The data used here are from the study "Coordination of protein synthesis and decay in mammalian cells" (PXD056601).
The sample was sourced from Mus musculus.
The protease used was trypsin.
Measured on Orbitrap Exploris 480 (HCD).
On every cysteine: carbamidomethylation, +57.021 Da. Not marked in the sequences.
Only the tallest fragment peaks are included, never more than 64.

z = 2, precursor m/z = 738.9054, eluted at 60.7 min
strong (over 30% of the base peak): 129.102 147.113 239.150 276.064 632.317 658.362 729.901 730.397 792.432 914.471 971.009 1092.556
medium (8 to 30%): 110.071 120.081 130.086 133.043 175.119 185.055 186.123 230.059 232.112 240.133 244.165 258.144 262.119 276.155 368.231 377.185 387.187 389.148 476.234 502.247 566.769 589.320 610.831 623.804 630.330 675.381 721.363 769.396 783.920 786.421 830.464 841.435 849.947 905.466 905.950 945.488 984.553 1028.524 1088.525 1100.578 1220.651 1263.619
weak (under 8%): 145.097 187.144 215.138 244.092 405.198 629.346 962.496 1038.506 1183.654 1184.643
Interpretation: QKKFDQLLAEEK
Probability correct: 99%
Monoisotopic mass: 1475.7984 Da
Error: -1.5 ppm
Matched intensity: 46%
Neutral mass: 1475.796 Da
Residues the ladder does not order: Q1-K2, Q6-L7
Identified fragments: 129.102 (y1-H2O) | 730.397 (prec-NH3²⁺) | 729.901 (prec-H2O²⁺) | 239.150 (b2-H2O) | 1092.556 (y9) | 147.113 (y1) | 240.133 (b2-NH3) | 1220.651 (y10) | 476.234 (y4) | 258.144 (y2-H2O) | 276.155 (y2) | 945.488 (y8) | 130.086 (y1-NH3) | 589.320 (y5) | 387.187 (y3-H2O) | 830.464 (y7) | 368.231 (b3-NH3) | 610.831 (y10²⁺) | 120.081 (imm(F)) | 984.553 (b8-NH3) | 630.330 (b5-NH3) | 629.346 (b5-H2O) | 1183.654 (b10-H2O) | 405.198 (y3)
Probably co-isolated: CDLEDERVVGKEQGQNLAR, 3+, precursor 739.36. Ions: 175.119 (y1) | 276.064 (b2) | 389.148 (b3) | 658.362 (y6) | 786.421 (y7) | 1100.578 (y10)